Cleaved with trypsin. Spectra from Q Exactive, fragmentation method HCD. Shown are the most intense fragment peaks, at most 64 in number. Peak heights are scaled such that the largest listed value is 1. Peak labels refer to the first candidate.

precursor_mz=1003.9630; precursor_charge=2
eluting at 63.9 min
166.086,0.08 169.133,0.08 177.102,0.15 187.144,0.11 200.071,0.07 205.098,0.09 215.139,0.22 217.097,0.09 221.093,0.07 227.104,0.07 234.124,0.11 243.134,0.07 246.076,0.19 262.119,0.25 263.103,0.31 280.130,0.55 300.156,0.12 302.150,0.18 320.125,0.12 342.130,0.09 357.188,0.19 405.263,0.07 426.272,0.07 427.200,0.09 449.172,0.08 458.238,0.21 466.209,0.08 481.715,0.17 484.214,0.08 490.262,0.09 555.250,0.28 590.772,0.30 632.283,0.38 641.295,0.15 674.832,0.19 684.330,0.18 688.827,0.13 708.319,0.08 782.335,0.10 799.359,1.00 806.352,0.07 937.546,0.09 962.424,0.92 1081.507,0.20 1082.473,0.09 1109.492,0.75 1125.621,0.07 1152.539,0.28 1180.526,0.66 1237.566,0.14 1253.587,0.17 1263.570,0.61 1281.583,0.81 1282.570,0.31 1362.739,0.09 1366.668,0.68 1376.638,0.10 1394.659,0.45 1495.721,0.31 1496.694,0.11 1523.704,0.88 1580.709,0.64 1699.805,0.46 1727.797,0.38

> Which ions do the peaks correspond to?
[(166.086, "y(1)"), (280.130, "y(2)"), (427.200, "y(3)"), (484.214, "y(4)"), (357.188, "b(3)"), (458.238, "b(4)"), (684.330, "b(6)"), (799.359, "b(7)"), (962.424, "b(8)"), (481.715, "b(8)^2"), (1109.492, "b(9)"), (555.250, "b(9)^2"), (1180.526, "b(10)"), (590.772, "b(10)^2"), (1281.583, "b(11)"), (641.295, "b(11)^2"), (1394.659, "b(12)"), (1523.704, "b(13)"), (1580.709, "b(14)"), (1727.797, "b(15)"), (262.119, "y(2)-H2O"), (263.103, "y(2)-NH3"), (466.209, "y(4)-H2O"), (782.335, "b(7)-NH3"), (1263.570, "b(11)-H2O"), (632.283, "b(11)-H2O^2"), (1376.638, "b(12)-H2O"), (688.827, "b(12)-H2O^2"), (1152.539, "a(10)"), (1253.587, "a(11)"), (1366.668, "a(12)"), (1699.805, "a(15)"), (177.102, "internal-GF-CO"), (187.144, "internal-TI-CO"), (205.098, "internal-GF"), (215.139, "internal-TI"), (227.104, "internal-PE"), (243.134, "internal-IE"), (300.156, "internal-IEG"), (342.130, "internal-PED")]

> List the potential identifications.
#1 RAETPEDYFATIEGFNF, probability 99%

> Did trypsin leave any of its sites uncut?
Number missed: 1, directly after R1.